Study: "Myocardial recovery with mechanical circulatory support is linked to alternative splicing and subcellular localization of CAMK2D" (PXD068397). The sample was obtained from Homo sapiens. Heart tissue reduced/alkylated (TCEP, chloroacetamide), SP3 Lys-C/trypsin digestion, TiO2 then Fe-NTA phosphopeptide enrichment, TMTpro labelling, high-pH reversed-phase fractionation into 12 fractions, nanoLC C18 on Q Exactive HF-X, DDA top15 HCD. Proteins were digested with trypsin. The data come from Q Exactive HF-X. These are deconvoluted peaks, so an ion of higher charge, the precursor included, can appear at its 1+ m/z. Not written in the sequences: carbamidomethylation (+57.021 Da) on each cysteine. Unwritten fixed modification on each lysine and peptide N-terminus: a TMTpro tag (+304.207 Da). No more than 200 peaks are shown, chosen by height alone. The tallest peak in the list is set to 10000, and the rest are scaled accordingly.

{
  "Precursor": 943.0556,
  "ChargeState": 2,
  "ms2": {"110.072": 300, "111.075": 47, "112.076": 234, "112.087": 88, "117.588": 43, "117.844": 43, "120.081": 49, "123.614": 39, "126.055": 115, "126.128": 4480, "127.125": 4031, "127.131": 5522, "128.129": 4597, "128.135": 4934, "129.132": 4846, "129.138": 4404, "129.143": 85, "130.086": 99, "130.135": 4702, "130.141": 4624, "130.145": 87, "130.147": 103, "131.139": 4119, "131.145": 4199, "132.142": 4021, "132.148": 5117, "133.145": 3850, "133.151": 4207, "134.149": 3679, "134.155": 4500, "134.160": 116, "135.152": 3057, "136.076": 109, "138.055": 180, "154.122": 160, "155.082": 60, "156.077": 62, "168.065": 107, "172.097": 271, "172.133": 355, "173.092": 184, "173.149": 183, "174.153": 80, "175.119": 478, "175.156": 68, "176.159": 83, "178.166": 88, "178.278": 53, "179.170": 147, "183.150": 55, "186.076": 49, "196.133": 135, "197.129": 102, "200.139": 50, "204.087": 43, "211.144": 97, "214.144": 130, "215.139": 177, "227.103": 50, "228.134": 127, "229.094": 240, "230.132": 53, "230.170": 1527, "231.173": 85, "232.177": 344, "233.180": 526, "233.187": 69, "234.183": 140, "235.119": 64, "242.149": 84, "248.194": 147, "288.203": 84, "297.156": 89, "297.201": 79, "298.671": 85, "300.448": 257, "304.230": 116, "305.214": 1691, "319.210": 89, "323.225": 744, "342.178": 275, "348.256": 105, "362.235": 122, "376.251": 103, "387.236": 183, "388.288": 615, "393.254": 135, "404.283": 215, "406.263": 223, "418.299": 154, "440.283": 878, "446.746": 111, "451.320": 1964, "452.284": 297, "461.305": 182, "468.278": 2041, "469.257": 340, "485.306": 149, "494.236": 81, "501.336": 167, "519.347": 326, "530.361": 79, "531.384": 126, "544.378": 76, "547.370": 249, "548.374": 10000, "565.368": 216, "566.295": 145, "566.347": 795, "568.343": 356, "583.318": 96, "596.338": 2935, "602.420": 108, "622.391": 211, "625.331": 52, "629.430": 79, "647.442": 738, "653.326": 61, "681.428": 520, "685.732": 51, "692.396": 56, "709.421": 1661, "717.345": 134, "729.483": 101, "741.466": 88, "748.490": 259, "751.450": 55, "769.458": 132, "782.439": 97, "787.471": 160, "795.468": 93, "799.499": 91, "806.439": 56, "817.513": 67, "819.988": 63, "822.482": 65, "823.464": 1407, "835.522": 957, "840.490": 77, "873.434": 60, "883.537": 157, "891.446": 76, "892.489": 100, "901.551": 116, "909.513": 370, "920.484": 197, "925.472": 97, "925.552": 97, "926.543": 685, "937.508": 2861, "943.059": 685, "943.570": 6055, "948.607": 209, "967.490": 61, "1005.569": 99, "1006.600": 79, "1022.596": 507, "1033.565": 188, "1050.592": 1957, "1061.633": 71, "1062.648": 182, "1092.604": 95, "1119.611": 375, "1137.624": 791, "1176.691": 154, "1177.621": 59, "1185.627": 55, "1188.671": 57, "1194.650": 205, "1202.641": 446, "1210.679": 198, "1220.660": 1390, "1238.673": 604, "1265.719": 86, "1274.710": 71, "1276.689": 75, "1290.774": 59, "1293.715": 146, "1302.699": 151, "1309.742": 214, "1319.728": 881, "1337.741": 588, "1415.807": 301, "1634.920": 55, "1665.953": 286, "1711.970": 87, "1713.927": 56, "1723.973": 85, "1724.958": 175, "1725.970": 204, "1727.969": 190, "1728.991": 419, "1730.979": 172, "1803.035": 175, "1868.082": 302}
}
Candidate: YQINNISTVPK
How sure: very strong, 99%
Mods: only the fixed ones
Monoisotopic mass: 1884.0966 Da
Intensity explained: 81%
Bonds covered: 10 of 10
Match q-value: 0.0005
Protein: Tight junction protein 1 (TJP1, Q07157)
Precursor neutral mass: 1884.097 Da
Stretches of unproven order: none
Fragment matches: tag reporter at 126.128; tag reporter at 127.125; tag reporter at 127.131; tag reporter at 128.129; tag reporter at 128.135; tag reporter at 129.132; tag reporter at 129.138; tag reporter at 129.143; tag reporter at 130.135; tag reporter at 130.141; tag reporter at 130.145; tag reporter at 130.147; tag reporter at 131.139; tag reporter at 131.145; tag reporter at 132.142; tag reporter at 132.148; tag reporter at 133.145; tag reporter at 133.151; tag reporter at 134.149; tag reporter at 134.155; tag reporter at 134.160; tag reporter at 135.152; imm Y at 136.076; internal VP at 197.129; internal IN-CO at 200.139; internal IN at 228.134; internal NN at 229.094; internal QI at 242.149; whole tag at 305.214; internal INN at 342.178; a1 at 440.283; y1 at 451.320; b1 at 468.278; y2-H2O at 530.361; y2 at 548.374; a2 at 568.343; b2 at 596.338; y3-H2O at 629.430; y3 at 647.442; a3 at 681.428; b3-NH3 at 692.396; b3 at 709.421; y4 at 748.490; a4 at 795.468; b4-NH3 at 806.439; y5-H2O at 817.513; b4 at 823.464; y5 at 835.522; a5 at 909.513; b5-NH3 at 920.484; b5 at 937.508; p^2 at 943.059; y6 at 948.607; a6 at 1022.596; b6-NH3 at 1033.565; b6 at 1050.592; y7 at 1062.648; b7-H2O at 1119.611; b7 at 1137.624; y8 at 1176.691; a8 at 1210.679; b8-H2O at 1220.660; b8 at 1238.673; a9 at 1309.742; b9-H2O at 1319.728; b9 at 1337.741